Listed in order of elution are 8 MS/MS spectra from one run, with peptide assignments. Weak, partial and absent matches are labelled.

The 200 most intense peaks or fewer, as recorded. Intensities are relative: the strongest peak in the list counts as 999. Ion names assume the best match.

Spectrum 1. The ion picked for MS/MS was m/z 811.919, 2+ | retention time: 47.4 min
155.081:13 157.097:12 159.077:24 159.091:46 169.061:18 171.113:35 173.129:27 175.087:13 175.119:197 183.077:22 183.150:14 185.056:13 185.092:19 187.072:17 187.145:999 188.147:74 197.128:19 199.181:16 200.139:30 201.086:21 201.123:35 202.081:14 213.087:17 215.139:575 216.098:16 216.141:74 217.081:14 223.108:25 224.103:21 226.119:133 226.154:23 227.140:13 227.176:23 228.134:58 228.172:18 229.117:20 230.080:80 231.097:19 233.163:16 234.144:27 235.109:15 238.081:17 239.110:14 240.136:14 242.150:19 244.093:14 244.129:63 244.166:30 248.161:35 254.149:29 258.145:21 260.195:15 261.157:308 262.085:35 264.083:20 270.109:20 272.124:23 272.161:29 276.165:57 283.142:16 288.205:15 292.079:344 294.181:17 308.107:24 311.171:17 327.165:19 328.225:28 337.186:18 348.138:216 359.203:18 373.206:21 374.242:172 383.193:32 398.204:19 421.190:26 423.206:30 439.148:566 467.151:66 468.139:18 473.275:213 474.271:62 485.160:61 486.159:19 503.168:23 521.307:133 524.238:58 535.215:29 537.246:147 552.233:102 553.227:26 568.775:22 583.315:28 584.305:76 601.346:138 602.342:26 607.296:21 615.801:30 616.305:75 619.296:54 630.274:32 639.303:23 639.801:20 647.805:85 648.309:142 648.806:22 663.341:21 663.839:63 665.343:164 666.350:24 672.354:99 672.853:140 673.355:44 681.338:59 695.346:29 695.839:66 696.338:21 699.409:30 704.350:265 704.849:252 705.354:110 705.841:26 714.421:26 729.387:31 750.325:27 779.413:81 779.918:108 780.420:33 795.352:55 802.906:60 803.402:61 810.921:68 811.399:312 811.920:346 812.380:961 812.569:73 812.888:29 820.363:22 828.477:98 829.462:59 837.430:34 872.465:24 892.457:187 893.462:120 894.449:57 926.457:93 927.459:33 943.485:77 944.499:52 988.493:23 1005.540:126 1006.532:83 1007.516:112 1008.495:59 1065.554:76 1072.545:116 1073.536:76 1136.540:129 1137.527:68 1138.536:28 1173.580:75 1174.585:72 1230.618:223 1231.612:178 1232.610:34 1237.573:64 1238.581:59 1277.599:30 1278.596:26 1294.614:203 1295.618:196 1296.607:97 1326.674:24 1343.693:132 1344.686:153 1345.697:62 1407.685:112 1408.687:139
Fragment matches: 175.119 y1 +R; 276.165 y2 +T; 423.206 y3 +M[Oxidation]; 537.246 y4 +N; 665.343 y5 +K; 892.457 y7 +NI; 1007.516 y8 +D; 1136.540 y9 +E; 568.775 y9(2+); 1237.573 y10 +T; 619.296 y10(2+); 1294.614 y11 +G; 647.805 y11(2+); 1407.685 y12 +L; 704.350 y12(2+); 215.139 b2 +TI; 328.225 b3 +L; 359.203 y3-CH4SO; 601.346 y5-CH4SO; 648.309 y5-NH3; 1072.545 y9-CH4SO; 1230.618 y11-CH4SO; 1277.599 y11-NH3; 639.303 y11-NH3(2+); 1343.693 y12-CH4SO; 672.354 y12-CH4SO(2+); 695.346 y12-H2O(2+); 695.839 y12-NH3(2+); 197.128 b2-H2O; 187.145 a2; 779.413 precursor-CH4SO(2+); 802.906 precursor-NH3(2+); 254.149 int(LGT-H2O); 272.161 int(LGT); 188.147 a2 iso1; 216.141 b2 iso1; 639.801 y11-NH3(2+) iso1; 666.350 y5 iso1; 672.853 y12-CH4SO(2+) iso1; 673.355 y12-CH4SO(2+) iso2; 696.338 y12-NH3(2+) iso1; 704.849 y12(2+) iso1; 705.354 y12(2+) iso2; 779.918 precursor-CH4SO(2+) iso1; 780.420 precursor-CH4SO(2+) iso2; 803.402 precursor-NH3(2+) iso1; 893.462 y7 iso1; 1231.612 y11-CH4SO iso1; 1232.610 y11-CH4SO iso2; 1238.581 y10 iso1; 1278.596 y11-NH3 iso1; 1295.618 y11 iso1; 1344.686 y12-CH4SO iso1; 1345.697 y12-CH4SO iso2; 1408.687 y12 iso1
Rank 1: TILGTEDNIKNM[Oxidation]TR selected as M+1
Match confidence: 99%
Bonds covered: 11 of 13 | Precursor neutral mass: 1621.823 Da (M+1 peak) | Stretches of unproven order: T1-I2, N8-I9

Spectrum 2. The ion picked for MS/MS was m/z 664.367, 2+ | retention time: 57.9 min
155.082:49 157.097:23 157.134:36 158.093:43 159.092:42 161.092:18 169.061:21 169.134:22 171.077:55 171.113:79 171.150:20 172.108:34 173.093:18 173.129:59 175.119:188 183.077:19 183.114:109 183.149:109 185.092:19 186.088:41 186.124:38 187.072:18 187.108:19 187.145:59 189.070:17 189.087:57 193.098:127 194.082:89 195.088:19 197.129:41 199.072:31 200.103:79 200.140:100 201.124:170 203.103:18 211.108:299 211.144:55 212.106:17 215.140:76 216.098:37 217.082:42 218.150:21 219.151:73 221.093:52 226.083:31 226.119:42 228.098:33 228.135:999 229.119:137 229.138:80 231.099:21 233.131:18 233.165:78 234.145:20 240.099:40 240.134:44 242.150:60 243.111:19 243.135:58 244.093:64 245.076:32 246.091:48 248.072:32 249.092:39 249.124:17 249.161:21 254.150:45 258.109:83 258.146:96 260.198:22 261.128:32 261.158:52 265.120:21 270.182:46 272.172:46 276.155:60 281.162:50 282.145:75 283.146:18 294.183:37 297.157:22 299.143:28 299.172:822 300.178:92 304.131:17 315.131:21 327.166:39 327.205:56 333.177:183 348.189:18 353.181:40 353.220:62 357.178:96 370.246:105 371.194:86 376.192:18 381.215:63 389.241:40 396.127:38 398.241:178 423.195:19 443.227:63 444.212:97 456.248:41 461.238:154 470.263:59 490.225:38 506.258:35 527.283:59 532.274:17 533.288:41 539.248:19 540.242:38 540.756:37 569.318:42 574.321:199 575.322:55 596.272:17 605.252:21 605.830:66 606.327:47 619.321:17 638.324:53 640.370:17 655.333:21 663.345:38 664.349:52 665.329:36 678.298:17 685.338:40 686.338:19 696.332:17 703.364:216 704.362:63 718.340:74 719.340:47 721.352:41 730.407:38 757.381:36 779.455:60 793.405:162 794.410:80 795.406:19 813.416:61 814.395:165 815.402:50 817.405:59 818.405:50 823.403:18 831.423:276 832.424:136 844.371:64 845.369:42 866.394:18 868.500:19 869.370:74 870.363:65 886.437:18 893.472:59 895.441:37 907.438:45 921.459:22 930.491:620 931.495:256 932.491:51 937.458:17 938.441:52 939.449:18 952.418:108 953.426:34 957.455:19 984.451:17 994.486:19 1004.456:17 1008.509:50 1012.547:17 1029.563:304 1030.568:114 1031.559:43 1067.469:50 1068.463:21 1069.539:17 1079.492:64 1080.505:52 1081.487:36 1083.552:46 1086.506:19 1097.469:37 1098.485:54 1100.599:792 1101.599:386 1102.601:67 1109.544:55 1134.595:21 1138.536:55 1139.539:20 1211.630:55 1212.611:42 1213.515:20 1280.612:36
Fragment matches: 276.155 y2 +EK; 333.177 y3 +G; 461.238 y4 +Q; 574.321 y5 +L; 831.423 y7 +NE[Methyl]; 930.491 y8 +V; 1029.563 y9 +V; 1100.599 y10 +A; 228.135 b2 +VQ; 299.172 b3 +A; 398.241 b4 +V; 258.146 y2-H2O; 443.227 y4-H2O; 444.212 y4-NH3; 813.416 y7-H2O; 814.395 y7-NH3; 1211.630 y11-NH3; 605.830 y11-H2O(2+); 211.108 b2-NH3; 281.162 b3-H2O; 282.145 b3-NH3; 381.215 b4-NH3; 200.140 a2; 370.246 a4; 158.093 int(QG-CO); 169.061 int(GE-H2O); 171.113 int(AV); 172.108 int(QA-CO); 186.088 int(QG); 187.072 int(GE); 200.103 int(QA); 240.099 int(NE[Methyl]-H2O); 242.150 int(LQ); 258.109 int(NE[Methyl]); 270.182 int(AVV); 315.131 int(QGE); 353.181 int(NE[Methyl]L-H2O); 357.178 int(VNE[Methyl]); 371.194 int(NE[Methyl]L); 456.248 int(VVNE[Methyl]); 470.263 int(VNE[Methyl]L); 229.138 b2 iso1; 283.146 b3-NH3 iso1; 300.178 b3 iso1; 575.322 y5 iso1; 606.327 y11-H2O(2+) iso1; 815.402 y7-NH3 iso1; 832.424 y7 iso1; 931.495 y8 iso1; 932.491 y8 iso2; 1030.568 y9 iso1; 1101.599 y10 iso1; 1102.601 y10 iso2
Rank 1: VQAVVNE[Methyl]LQGEK
Match confidence: 55%
Precursor neutral mass: 1326.719 Da

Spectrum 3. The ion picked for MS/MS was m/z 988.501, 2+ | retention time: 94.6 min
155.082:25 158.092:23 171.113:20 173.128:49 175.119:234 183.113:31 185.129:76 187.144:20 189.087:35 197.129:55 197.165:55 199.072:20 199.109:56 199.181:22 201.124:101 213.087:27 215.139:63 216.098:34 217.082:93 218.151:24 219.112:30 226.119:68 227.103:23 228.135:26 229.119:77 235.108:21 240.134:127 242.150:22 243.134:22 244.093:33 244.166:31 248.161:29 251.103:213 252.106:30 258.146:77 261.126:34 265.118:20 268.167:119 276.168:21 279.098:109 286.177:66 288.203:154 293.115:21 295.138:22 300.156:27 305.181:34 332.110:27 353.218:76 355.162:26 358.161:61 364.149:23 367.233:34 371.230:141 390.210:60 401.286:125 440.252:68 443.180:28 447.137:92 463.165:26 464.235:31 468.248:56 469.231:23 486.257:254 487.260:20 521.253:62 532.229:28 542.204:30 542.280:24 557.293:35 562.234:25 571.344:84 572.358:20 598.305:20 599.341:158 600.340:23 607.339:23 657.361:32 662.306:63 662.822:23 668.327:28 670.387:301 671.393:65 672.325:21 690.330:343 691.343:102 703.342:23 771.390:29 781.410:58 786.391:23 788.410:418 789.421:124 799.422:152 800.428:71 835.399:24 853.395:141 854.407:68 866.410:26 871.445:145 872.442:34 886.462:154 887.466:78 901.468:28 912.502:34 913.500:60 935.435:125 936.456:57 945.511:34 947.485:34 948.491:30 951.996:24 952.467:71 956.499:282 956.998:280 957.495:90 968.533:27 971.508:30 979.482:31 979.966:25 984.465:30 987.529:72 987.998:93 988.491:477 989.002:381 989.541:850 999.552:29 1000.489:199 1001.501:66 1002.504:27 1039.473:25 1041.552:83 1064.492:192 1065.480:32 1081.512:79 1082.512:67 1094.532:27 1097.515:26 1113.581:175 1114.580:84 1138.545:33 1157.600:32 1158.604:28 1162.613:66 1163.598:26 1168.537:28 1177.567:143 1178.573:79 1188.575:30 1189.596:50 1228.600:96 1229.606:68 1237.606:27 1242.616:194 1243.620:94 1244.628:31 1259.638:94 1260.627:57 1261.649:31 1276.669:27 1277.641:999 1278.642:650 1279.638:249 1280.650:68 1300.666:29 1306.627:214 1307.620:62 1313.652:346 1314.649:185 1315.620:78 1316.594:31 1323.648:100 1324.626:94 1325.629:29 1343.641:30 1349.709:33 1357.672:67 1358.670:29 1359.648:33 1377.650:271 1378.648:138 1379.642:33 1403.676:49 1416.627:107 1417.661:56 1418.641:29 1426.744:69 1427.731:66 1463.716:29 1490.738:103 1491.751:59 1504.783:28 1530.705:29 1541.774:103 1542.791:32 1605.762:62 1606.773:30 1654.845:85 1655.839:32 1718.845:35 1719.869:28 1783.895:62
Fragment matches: no ion series assigned
Rank 1: none found
Precursor neutral mass: 1974.987 Da

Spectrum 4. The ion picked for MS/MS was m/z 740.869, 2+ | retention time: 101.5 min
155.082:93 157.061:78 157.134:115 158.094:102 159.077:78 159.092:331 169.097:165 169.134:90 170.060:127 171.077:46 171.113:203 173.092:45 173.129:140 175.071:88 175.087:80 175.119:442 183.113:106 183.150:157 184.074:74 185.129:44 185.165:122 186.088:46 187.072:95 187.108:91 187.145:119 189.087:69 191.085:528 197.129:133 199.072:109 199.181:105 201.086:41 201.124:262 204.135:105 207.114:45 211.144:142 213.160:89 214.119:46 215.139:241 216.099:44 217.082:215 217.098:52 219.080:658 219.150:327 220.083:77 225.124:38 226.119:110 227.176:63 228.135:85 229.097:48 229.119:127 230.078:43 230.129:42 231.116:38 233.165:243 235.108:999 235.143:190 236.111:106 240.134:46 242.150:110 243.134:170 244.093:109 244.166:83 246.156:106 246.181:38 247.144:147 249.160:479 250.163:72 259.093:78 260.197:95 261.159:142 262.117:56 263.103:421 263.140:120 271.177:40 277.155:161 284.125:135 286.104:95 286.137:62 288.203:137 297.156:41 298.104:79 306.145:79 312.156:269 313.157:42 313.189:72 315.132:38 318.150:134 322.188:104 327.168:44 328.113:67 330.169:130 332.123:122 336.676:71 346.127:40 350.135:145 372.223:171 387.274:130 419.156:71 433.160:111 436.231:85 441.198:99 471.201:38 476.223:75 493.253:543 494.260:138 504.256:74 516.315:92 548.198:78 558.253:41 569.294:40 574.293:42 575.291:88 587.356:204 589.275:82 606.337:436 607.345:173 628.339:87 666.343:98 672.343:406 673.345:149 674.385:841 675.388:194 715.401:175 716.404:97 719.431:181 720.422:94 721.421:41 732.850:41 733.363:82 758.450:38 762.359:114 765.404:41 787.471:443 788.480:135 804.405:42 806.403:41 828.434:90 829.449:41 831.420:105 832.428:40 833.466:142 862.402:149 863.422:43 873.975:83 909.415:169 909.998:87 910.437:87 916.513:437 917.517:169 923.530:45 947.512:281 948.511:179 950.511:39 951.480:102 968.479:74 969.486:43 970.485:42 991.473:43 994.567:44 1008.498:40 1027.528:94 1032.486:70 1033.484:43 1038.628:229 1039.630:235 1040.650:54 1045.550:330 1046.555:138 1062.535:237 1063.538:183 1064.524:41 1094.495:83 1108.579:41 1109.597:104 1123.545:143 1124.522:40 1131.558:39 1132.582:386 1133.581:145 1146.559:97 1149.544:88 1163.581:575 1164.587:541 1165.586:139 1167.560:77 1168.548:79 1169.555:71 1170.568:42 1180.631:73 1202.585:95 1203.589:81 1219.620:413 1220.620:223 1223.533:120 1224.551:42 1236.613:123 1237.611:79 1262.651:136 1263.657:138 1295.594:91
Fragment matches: 175.119 y1 +R; 288.203 y2 +L; 387.274 y3 +V; 516.315 y4 +E; 587.356 y5 +A; 674.385 y6 +S; 787.471 y7 +I; 916.513 y8 +E; 1045.550 y9 +E; 1132.582 y10 +S; 158.094 y1-NH3; 271.177 y2-NH3; 675.388 y6 iso1; 788.480 y7 iso1; 917.517 y8 iso1; 1046.555 y9 iso1; 1133.581 y10 iso1
Rank 1: EFASEEISAEVLR selected as M+1
Match confidence: 90%
Bonds covered: 10 of 12 | Precursor neutral mass: 1479.723 Da (M+1 peak) | Stretches of unproven order: E1-A3

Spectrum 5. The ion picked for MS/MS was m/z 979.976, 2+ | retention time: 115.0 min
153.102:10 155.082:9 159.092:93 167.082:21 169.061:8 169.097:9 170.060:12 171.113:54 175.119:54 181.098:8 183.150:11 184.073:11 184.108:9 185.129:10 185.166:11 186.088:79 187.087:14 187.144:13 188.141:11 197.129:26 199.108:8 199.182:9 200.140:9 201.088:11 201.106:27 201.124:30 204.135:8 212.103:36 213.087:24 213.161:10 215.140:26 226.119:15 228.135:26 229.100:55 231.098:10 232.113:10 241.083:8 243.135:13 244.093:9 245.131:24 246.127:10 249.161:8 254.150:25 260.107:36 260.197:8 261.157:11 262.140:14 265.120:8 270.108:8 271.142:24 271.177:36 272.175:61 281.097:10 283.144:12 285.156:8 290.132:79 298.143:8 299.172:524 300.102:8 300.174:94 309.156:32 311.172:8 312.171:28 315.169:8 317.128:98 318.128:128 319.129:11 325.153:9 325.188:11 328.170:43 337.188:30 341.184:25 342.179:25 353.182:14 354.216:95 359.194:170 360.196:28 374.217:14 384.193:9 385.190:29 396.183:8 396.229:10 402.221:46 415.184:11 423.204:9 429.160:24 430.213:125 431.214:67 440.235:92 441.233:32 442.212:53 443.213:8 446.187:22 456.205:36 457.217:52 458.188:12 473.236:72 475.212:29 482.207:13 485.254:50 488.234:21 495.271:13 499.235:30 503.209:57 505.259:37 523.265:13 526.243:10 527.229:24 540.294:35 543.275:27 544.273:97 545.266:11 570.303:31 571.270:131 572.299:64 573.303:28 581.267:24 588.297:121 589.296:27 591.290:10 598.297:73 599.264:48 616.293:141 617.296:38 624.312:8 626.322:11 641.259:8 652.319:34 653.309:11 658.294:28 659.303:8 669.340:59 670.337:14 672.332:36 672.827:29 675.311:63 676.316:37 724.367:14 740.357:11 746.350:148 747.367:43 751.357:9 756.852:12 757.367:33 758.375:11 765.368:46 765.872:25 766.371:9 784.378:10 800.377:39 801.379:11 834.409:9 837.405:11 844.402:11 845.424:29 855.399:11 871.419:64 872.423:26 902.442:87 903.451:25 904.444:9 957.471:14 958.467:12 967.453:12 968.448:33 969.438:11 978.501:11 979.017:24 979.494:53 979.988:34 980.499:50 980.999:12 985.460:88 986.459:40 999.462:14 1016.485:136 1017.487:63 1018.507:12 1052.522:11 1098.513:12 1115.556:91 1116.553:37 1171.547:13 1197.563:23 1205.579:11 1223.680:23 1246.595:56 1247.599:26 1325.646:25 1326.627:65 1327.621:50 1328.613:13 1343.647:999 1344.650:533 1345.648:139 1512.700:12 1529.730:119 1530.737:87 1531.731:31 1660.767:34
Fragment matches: no ion series assigned
Rank 1: unassigned
Precursor neutral mass: 1957.937 Da

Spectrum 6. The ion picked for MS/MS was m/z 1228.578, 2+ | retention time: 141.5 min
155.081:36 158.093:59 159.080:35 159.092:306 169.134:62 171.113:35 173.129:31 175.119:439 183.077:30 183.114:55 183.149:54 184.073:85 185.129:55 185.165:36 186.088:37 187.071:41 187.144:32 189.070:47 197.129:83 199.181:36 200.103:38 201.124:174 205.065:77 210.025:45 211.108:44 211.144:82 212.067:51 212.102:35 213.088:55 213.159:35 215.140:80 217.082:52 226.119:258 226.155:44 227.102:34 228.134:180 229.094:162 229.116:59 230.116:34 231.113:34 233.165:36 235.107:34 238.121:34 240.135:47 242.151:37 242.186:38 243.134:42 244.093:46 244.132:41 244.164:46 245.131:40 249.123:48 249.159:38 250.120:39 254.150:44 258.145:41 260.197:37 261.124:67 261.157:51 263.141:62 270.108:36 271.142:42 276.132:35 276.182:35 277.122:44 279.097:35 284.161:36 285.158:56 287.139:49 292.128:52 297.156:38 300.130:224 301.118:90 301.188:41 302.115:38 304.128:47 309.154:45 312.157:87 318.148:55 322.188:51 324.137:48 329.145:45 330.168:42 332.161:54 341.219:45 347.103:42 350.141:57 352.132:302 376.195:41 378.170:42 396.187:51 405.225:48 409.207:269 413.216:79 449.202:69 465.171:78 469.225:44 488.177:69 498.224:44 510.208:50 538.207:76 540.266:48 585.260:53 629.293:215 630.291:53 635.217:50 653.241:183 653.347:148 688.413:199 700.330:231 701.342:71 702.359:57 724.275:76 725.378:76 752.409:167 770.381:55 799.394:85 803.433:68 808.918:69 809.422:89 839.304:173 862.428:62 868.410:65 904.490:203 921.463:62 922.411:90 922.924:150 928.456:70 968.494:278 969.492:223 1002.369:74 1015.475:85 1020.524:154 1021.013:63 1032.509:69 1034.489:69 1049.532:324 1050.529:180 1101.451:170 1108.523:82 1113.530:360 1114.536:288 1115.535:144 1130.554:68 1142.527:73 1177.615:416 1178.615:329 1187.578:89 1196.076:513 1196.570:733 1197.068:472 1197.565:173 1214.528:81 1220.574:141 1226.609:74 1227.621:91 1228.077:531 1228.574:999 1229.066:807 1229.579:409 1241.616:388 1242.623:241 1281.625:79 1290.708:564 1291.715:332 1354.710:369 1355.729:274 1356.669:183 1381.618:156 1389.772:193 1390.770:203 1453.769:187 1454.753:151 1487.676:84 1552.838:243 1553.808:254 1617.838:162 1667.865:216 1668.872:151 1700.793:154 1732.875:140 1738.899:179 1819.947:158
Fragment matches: 175.119 y1 +R; 322.188 y2 +F; 469.225 y3 +M[Oxidation]; 540.266 y4 +A; 653.347 y5 +L; 752.409 y6 +V; 968.494 y8 +TD; 189.070 b2 +MG; 352.132 b3 +Y; 538.207 b4 +W; 653.241 b5 +D; 724.275 b6 +A; 839.304 b7 +D; 1002.369 b8 +Y; 158.093 y1-NH3; 405.225 y3-CH4SO; 688.413 y6-CH4SO; 904.490 y8-CH4SO; 799.394 y13-H2O(2+); 324.137 a3; 159.092 W immonium; 969.492 y8 iso1
Rank 1: MGYWDADYQIKDTDVLAM[Oxidation]FR selected as M+2
Match confidence: 95%
Bonds covered: 14 of 19 | Precursor neutral mass: 2455.141 Da (M+2 peak) | Stretches of unproven order: M1-G2, Q9-D12, T13-D14

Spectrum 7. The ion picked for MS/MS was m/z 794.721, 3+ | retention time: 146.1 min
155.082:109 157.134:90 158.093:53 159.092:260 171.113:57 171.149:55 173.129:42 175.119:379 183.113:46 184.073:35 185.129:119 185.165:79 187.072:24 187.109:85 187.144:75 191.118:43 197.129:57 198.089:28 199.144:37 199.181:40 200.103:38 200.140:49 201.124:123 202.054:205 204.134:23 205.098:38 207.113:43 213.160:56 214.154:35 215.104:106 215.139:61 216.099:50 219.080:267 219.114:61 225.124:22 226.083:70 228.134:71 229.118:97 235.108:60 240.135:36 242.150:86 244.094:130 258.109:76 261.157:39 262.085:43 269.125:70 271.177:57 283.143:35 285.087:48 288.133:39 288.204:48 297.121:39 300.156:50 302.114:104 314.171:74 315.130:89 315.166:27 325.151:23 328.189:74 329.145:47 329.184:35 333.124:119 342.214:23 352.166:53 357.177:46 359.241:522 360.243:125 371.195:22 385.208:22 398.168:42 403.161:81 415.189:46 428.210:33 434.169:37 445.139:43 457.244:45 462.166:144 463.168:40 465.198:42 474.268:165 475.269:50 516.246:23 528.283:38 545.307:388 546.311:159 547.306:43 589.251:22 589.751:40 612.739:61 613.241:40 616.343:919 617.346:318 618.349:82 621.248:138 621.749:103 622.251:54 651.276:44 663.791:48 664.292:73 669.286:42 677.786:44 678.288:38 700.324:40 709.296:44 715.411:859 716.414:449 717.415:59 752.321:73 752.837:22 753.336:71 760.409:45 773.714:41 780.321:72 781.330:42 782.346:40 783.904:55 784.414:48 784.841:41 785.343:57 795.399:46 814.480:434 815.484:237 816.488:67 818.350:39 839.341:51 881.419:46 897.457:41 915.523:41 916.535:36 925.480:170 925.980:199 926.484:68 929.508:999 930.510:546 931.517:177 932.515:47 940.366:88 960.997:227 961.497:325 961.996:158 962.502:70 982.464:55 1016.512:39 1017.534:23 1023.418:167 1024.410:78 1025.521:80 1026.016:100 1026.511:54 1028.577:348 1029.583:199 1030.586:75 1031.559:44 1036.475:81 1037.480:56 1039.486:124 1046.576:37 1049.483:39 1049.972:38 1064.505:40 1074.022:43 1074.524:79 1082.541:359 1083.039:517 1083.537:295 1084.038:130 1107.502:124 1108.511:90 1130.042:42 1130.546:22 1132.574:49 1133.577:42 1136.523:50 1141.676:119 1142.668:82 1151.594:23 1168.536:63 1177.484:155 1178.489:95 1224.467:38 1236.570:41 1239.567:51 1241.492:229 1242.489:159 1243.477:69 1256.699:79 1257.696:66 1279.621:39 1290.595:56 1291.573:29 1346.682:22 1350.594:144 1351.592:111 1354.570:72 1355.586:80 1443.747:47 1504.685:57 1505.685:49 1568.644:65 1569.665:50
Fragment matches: no ion series assigned
Rank 1: no peptide assigned
Precursor neutral mass: 2381.141 Da

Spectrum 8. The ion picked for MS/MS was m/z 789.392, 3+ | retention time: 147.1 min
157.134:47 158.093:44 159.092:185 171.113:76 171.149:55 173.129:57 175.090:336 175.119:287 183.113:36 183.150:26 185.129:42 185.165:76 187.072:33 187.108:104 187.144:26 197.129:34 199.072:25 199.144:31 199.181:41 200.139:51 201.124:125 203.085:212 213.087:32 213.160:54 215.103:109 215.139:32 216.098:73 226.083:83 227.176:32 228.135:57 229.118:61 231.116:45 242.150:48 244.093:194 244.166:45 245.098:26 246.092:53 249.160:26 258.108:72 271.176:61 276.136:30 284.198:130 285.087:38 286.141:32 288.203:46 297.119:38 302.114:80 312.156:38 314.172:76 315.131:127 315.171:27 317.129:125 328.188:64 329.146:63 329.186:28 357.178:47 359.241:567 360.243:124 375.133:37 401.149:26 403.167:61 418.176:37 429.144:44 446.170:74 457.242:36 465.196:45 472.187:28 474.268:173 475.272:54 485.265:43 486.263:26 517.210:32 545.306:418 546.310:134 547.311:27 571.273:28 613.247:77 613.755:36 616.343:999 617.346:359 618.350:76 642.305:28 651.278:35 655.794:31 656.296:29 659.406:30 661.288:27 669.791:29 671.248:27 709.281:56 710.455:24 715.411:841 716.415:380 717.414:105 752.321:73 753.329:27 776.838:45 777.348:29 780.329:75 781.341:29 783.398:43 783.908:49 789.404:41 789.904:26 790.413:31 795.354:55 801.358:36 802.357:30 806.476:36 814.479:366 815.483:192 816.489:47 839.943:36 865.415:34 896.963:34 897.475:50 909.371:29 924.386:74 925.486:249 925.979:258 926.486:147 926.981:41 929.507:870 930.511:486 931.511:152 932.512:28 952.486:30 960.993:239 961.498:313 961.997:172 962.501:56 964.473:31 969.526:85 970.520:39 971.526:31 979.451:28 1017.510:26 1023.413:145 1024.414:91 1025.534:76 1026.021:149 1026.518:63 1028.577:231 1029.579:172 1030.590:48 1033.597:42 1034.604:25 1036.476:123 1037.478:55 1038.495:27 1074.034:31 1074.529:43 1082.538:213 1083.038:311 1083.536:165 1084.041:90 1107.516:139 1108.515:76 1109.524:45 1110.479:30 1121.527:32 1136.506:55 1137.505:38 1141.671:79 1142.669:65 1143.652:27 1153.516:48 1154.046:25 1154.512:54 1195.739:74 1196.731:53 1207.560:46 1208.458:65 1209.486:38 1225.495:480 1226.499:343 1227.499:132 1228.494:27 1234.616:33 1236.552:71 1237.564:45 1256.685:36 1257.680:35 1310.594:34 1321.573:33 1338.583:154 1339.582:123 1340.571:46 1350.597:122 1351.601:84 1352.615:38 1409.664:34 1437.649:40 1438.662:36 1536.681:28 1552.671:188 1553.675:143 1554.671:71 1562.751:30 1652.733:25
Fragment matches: no ion series assigned
Rank 1: unidentified
Precursor neutral mass: 2365.154 Da

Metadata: The proteins were cleaved with trypsin. Which instrument? Q Exactive.